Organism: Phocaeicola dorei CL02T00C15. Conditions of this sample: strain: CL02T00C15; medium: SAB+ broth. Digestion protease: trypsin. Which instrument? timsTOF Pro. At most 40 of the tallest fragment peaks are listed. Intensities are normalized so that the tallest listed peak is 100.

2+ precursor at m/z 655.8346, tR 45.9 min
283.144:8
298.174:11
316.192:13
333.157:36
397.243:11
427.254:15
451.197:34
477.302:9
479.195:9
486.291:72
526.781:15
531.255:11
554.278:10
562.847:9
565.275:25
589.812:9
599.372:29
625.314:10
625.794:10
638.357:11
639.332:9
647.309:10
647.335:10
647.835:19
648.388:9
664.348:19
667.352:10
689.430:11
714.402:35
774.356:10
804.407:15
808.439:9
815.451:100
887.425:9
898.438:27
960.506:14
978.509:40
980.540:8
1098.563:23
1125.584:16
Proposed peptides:
#1 ANFYTDIPELK: 99%
Chemical formula: C61H91N13O19
Intensity explained: 46%
Cleavages seen: 6 of 10
Order taken from the database: A1-N2, P8-K11
Marked peaks:
  333.16 b3
  479.20 b4-NH3
  486.29 y4
  599.37 y5
  714.40 y6
  815.45 y7
  960.51 y8-H2O
  978.51 y8
  1125.58 y9